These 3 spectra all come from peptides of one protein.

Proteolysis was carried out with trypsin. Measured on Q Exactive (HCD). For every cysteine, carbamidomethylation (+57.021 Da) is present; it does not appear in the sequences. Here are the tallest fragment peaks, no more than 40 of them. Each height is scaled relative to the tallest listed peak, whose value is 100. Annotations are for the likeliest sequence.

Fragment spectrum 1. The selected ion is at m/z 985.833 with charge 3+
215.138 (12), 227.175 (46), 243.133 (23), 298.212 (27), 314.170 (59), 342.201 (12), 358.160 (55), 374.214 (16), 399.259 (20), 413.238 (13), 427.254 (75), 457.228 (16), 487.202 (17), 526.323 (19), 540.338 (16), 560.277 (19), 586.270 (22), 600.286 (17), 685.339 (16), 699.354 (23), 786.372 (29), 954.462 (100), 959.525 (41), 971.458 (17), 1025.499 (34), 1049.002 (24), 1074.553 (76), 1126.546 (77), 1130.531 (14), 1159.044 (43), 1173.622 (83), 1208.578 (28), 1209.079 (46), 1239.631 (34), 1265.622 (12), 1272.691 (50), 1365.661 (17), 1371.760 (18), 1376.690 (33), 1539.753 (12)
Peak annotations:
374.214 → y4
560.277 → y6
786.372 → y8
954.462 → y10
1025.499 → y11
1126.546 → y12
1239.631 → y13
1376.690 → y14
1539.753 → y15
1049.002 → y21^2+
1130.531 → y22^2+
1159.044 → y23^2+
1208.578 → y24^2+
227.175 → b2
298.212 → b3
427.254 → b4
540.338 → b5
399.259 → a4
215.138 → internal-IT
243.133 → internal-EI
314.170 → internal-LAE
342.201 → internal-EIV
413.238 → internal-AEIV
1209.079 → y24^2+ 13C
Proposed sequence: ILAEIVGYGVTNDAYHITAPAPEGEGAAR
Assignment confidence: confident, 99%

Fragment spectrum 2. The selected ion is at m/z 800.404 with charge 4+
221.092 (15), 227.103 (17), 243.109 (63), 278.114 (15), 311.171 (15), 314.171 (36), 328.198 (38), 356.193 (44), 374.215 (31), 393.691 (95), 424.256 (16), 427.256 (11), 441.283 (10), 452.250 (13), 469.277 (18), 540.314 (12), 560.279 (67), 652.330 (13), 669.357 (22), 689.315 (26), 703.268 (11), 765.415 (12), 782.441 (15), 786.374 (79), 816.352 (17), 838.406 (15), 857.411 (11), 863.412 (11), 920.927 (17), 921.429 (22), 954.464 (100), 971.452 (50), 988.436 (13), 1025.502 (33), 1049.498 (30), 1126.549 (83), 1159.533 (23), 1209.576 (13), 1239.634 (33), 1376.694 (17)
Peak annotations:
374.215 → y4
560.279 → y6
689.315 → y7
786.374 → y8
393.691 → y8^2+
857.411 → y9
954.464 → y10
1025.502 → y11
1126.549 → y12
1239.634 → y13
1376.694 → y14
863.412 → y17^2+
920.927 → y18^2+
971.452 → y19^2+
1049.498 → y21^2+
1159.533 → y23^2+
243.109 → b3
356.193 → b4
469.277 → b5
540.314 → b6
669.357 → b7
782.441 → b8
452.250 → b5-NH3
652.330 → b7-NH3
765.415 → b8-NH3
328.198 → a4
441.283 → a5
221.092 → internal-GY
227.103 → internal-PE
278.114 → internal-GYG
314.171 → internal-LAE
427.256 → internal-ILAE
921.429 → y18^2+ 13C
Proposed sequence: GANILAEIVGYGVTN(+0.98)DAYHITAPAPEGEGAAR
Assignment confidence: confident, 98%

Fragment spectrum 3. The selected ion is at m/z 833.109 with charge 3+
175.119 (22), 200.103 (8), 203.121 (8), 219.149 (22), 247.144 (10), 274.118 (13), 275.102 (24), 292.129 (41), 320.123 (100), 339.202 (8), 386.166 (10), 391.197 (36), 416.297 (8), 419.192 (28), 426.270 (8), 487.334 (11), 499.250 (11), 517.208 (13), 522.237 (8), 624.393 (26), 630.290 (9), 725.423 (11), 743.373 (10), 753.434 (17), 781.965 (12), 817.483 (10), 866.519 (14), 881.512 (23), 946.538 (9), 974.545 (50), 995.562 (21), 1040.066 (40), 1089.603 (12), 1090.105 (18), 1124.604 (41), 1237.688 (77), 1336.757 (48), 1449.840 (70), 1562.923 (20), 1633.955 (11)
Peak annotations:
175.119 → y1
416.297 → y3
487.334 → y4
624.393 → y5
753.434 → y6
866.519 → y7
995.562 → y8
1124.604 → y9
1237.688 → y10
1336.757 → y11
1449.840 → y12
725.423 → y12^2+
1562.923 → y13
781.965 → y13^2+
1633.955 → y14
817.483 → y14^2+
881.512 → y16^2+
974.545 → y18^2+
1040.066 → y19^2+
1089.603 → y20^2+
320.123 → b3
419.192 → b4
292.129 → a3
391.197 → a4
200.103 → internal-GAA
219.149 → internal-FV-CO
247.144 → internal-FV
1090.105 → y20^2+ 13C
Proposed sequence: N(+0.98)GFVMGEGAAILVLEELEHALKR
Assignment confidence: probable, 95%

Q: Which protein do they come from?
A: 3-oxoacyl-[acyl-carrier-protein] synthase 2 (Cthe_0932, A3DDY7, Acetivibrio thermocellus).

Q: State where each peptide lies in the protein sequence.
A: NGFVMGEGAAILVLEELEHALKR (226-248), GANILAEIVGYGVTNDAYHITAPAPEGEGAAR (249-280), ILAEIVGYGVTNDAYHITAPAPEGEGAAR (252-280).

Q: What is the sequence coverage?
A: They cover 55 of 411 residues (13%).